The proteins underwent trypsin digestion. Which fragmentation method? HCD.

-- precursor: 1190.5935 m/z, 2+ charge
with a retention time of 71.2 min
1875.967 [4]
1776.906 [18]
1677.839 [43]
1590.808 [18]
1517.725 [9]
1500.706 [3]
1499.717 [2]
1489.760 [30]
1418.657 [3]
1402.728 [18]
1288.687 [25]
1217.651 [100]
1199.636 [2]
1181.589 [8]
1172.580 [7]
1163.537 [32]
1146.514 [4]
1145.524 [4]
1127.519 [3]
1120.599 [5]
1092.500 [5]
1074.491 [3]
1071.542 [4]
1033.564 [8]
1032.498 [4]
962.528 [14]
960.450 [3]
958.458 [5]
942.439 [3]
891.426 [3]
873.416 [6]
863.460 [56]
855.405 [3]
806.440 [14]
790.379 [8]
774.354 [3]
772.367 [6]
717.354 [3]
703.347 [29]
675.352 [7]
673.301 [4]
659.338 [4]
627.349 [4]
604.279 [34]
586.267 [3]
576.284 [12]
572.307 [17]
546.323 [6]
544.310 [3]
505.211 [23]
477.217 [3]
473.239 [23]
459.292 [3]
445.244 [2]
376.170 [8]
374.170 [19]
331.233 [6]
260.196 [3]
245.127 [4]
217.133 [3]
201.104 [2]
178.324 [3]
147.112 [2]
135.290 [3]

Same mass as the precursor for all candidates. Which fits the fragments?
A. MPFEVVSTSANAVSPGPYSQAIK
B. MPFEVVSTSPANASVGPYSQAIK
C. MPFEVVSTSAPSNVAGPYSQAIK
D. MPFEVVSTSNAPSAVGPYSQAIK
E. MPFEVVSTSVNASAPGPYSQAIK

MPFEVVSTSNAPSAVGPYSQAIK, listed as D. Ion types: b and y; matched: 22 for A, 23 for B, 21 for C, 28 for D and 20 for E.

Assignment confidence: 98%
Peak labels: 147.112 (y1 +K) | 260.196 (y2 +I) | 331.233 (y3 +A) | 459.292 (y4 +Q) | 546.323 (y5 +S) | 806.440 (y7 +PY) | 863.460 (y8 +G) | 962.528 (y9 +V) | 1033.564 (y10 +A) | 1120.599 (y11 +S) | 1217.651 (y12 +P) | 1288.687 (y13 +A) | 1402.728 (y14 +N) | 1489.760 (y15 +S) | 1590.808 (y16 +T) | 1677.839 (y17 +S) | 1776.906 (y18 +V) | 1875.967 (y19 +V) | 376.170 (b3 +MPF) | 505.211 (b4 +E) | 604.279 (b5 +V) | 703.347 (b6 +V) | 790.379 (b7 +S) | 891.426 (b8 +T) | 1092.500 (b10 +SN) | 1163.537 (b11 +A) | 1418.657 (b14 +PSA) | 1517.725 (b15 +V) | 1199.636 (y12-H2O) | 586.267 (b5-H2O) | 772.367 (b7-H2O) | 873.416 (b8-H2O) | 960.450 (b9-H2O) | 1074.491 (b10-H2O) | 1145.524 (b11-H2O) | 1146.514 (b11-NH3) | 1499.717 (b15-H2O) | 1500.706 (b15-NH3) | 201.104 (a2) | 477.217 (a4) | 576.284 (a5) | 675.352 (a6) | 1181.589 (precursor-H2O²⁺) | 217.133 (int. PF-CO) | 245.127 (int. PF) | 374.170 (int. PFE) | 473.239 (int. PFEV) | 572.307 (int. PFEVV) | 659.338 (int. PFEVVS)